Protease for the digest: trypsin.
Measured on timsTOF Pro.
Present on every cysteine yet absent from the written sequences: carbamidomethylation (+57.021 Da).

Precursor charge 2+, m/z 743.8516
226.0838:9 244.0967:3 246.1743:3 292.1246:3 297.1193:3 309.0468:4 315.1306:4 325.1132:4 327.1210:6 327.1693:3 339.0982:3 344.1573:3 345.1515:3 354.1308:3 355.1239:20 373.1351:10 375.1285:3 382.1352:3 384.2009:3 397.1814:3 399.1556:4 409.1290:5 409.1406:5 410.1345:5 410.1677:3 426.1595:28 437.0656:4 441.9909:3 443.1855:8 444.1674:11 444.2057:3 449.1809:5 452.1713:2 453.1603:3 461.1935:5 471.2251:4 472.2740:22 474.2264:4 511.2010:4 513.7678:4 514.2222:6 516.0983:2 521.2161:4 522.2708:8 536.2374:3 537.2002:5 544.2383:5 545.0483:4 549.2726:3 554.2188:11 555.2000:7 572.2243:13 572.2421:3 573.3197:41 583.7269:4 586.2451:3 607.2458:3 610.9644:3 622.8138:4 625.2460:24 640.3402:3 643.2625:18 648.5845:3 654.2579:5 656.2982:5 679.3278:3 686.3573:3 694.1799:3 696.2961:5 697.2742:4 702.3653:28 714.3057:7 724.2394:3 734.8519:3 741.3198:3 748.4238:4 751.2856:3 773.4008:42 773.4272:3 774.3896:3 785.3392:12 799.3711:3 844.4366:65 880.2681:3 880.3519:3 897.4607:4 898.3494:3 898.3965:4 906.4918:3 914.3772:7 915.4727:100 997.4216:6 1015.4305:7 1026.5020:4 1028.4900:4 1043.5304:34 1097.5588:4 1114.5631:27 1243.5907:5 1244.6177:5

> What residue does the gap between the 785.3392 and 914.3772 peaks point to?
Gap 129.0380: glutamate (E), residue mass 129.0426.

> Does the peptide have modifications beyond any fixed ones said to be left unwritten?
No, none to report.

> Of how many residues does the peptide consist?
Residues: 14.

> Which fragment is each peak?
472.27 is y4, 573.32 is y5, 702.37 is y6, 773.40 is y7, 844.44 is y8, 915.47 is y9, 1043.53 is y10, 522.27 is y10^2, 1114.56 is y11, 1243.59 is y12, 679.33 is y13^2, 244.10 is b2, 373.14 is b3, 444.17 is b4, 572.22 is b5, 643.26 is b6, 714.31 is b7, 785.34 is b8, 914.38 is b9, 1015.43 is b10, 897.46 is y9-18, 1026.50 is y10-17, 1097.56 is y11-17, 549.27 is y11-17^2, 226.08 is b2-18, 355.12 is b3-18, 426.16 is b4-18, 554.22 is b5-18, 555.20 is b5-17, 625.25 is b6-18, 696.30 is b7-18, 697.27 is b7-17, 997.42 is b10-18, 734.85 is precursor-18^2, 297.12 is internal NEA-18, 315.13 is internal NEA, 443.19 is internal NEAQ

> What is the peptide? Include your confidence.
ENEAQAAAETPEVK - near certain

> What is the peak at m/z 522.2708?
The peak at m/z 522.2708 belongs to y10^2, i.e. the last 10 residues (QAAAETPEVK), charge 2+.

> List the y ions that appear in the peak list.
y4, y5, y6, y7, y8, y9, y10, y11, y12 and y13.

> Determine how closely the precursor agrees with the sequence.
With a calculated m/z of 743.8546, the error comes to -4.1 ppm.

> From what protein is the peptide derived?
Brain acid soluble protein 1 (BASP1, P80724), residues 39 to 52.